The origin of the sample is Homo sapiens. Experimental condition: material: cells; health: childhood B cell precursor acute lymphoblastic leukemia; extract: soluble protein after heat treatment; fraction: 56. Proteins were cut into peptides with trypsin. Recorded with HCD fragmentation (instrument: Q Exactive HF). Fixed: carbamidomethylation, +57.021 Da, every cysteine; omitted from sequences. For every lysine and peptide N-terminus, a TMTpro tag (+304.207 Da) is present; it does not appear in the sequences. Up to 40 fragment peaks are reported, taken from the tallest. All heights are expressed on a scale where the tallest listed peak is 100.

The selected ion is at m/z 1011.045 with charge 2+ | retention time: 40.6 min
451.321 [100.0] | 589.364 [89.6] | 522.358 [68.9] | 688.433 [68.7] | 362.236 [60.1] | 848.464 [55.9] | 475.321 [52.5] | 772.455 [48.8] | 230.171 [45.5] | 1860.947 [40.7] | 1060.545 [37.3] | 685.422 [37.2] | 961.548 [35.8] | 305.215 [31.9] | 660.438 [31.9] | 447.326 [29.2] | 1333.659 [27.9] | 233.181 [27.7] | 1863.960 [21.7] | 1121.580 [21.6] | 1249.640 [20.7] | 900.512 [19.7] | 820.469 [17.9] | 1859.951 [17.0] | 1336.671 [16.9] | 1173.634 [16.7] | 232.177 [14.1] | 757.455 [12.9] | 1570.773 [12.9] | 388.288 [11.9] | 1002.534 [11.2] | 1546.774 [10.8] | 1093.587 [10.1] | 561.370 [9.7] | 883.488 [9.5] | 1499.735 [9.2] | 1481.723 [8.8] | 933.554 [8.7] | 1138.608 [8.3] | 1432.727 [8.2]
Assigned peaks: [(451.32, "y1+"), (589.36, "b3+"), (522.36, "y2+"), (688.43, "b4+"), (362.24, "b1+"), (848.46, "b5+"), (475.32, "b2+"), (772.46, "y4+"), (1060.55, "y6+"), (685.42, "y3+"), (961.55, "b6+"), (305.22, "whole tag"), (660.44, "a4+"), (447.33, "a2+"), (1333.66, "y8+"), (1121.58, "b7+"), (1249.64, "b8+"), (900.51, "y5+"), (820.47, "a5+"), (1336.67, "b9+"), (1173.63, "y7+"), (1570.77, "b11+"), (1002.53, "parent-NH3++"), (1546.77, "y10+"), (1093.59, "a7+"), (561.37, "a3+"), (883.49, "y5-NH3+"), (1499.74, "b10+"), (1481.72, "b10-H2O+"), (933.55, "a6+"), (1432.73, "y9+")]
Proposed sequence: GINVCLCQSYAK [high, 99%]
Modifications: only the fixed ones
Formula: C75[13C]14H147N19[15N]4O25S2
Backbone bonds with an ion: 11 of 11
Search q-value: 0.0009
Protein match: Aspartate aminotransferase, mitochondrial (GOT2, P00505)
Protein's organism: Homo sapiens
Precursor neutral mass: 2020.075 Da
Order not fixed by the main ion series: none